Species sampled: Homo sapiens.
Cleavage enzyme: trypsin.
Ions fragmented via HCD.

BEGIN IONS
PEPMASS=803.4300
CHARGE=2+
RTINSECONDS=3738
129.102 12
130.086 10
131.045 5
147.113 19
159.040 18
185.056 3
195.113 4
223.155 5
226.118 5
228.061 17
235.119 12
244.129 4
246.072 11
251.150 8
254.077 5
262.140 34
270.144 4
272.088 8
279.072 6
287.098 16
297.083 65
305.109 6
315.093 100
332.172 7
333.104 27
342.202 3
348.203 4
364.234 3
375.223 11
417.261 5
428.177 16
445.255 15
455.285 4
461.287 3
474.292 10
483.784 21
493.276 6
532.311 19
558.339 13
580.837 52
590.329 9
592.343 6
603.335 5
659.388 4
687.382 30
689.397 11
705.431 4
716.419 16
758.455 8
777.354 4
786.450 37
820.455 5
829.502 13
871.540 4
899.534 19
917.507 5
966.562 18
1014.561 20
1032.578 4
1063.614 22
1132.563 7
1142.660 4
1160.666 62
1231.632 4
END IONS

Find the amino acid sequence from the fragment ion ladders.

At charge 2+, a precursor m/z of 803.4300 gives a neutral mass of 1604.845 Da.

The y series is read from the C-terminus and starts from water plus a proton (19.018):
y1 147.113: +128.095 = K
y2 262.140: +115.027 = D
y3 375.223: +113.083 = L/I
y4 474.292: +99.069 = V
y5 603.335: +129.043 = E
y6 716.419: +113.084 = L/I
y7 829.502: +113.083 = L/I
y8 966.562: +137.060 = H
y9 1063.614: +97.052 = P
y10 1160.666: +97.052 = P
Last y ion to whole peptide (MH+): 445.19 = a gap of unknown composition

From the N-terminus, the b series, with one proton (1.007) as its origin:
b1 159.040: +158.033 = D with the terminal +43.01
b2 246.072: +87.032 = S
b3 333.104: +87.032 = S
b(n) 777.354: +444.250 = a gap of unknown composition
b(n) 1132.563: +355.209 = a gap of unknown composition
b(n) 1231.632: +99.069 = V
Gap between the last b ion and the whole peptide (MH+, less water): 356.21 = a gap of unknown composition

Across the two ladders, b 333.104 to the complement of y 1160.666: 113.09 = L/I

Peptide: [Carbamyl]-DSSLPPHILEVIDK | calculated mass: 1604.841 Da. Telling L from I takes more than these masses.

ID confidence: 0.99
Peak annotations:
b3-H2O: 315.093
y10: 1160.666
y10^2+: 580.837
y2: 262.140
int. PPHILE: 687.382
b3: 333.104
y9: 1063.614
y8^2+: 483.784
y1: 147.113
y9^2+: 532.311
b1: 159.040
y8: 966.562
b2-H2O: 228.061
y6: 716.419
b4-H2O: 428.177
int. LPPH: 445.255
y7: 829.502
int. PPHIL: 558.339
y1-H2O: 129.102
int. PH: 235.119
y3: 375.223
int. PHILEV: 689.397
b2: 246.072
y4: 474.292
y1-NH3: 130.086
int. PHILE: 590.329
int. HI: 251.150
int. PPH: 332.172
b10: 1132.563
int. HILE: 493.276
a3: 305.109
int. HI-CO: 223.155
y5: 603.335
a1: 131.045
int. PP: 195.113
y2-H2O: 244.129
b11: 1231.632
int. PHI: 348.203
b7: 777.354
y10-H2O: 1142.660
int. ILEV: 455.285
int. LEV: 342.202
int. PHIL: 461.287
int. HIL: 364.234